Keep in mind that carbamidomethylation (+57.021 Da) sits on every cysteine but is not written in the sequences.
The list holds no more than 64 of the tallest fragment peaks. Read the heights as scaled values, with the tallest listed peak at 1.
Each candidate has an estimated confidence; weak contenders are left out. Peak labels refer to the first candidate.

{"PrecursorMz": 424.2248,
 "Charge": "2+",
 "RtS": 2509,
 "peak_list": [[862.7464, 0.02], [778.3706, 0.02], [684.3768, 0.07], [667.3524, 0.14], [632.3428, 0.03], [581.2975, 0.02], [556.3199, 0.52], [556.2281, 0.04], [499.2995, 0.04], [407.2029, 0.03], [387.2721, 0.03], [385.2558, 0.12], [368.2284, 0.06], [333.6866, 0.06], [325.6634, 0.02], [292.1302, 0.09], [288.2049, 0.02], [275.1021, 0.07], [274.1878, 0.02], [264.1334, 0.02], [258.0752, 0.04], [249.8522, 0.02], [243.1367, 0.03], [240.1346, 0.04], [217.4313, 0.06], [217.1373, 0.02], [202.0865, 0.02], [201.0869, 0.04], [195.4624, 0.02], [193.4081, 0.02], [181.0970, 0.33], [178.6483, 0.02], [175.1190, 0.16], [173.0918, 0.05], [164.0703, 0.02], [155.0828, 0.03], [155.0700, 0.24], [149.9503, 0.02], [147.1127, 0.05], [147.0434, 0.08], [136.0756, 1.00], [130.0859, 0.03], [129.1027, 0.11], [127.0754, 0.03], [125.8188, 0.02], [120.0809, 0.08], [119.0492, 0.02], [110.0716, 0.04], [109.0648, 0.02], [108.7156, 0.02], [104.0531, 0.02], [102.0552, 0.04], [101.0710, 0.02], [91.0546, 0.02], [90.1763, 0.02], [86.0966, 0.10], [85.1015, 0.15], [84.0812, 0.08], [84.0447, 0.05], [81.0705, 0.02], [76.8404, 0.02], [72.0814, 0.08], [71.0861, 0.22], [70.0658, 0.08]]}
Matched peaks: 175.1190 y1 | 288.2049 y2 | 385.2558 y3 | 499.2995 y4 | 556.3199 y5 | 684.3768 y6 | 292.1302 b2 | 368.2284 y3-NH3 | 667.3524 y6-NH3 | 275.1021 b2-NH3 | 264.1334 a2 | 70.0658 imm(P) | 84.0447 imm(Q-NH3) | 86.0966 imm(L/I) | 101.0710 imm(Q) | 136.0756 imm(Y)
Putative peptide: YQGNPLR
How sure: 0.99
Modifications: none | Formula: C37H58N12O11 | Theoretical neutral mass: 846.4348 Da | Precursor mass error: +0.3 ppm | Intensity explained: 51% | Backbone bonds with an ion: 6 of 6 | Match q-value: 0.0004 | Protein match: Attractin (ATRN, O75882) | Stretches of unproven order: none

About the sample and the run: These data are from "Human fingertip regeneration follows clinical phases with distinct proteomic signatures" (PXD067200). The sample originates from Homo sapiens. Conditions of this sample: material: wound fluid; clinical group: fingertip amputation wound; treatment: silicone finger cap. The protease used was trypsin. Spectra were acquired on Q Exactive HF.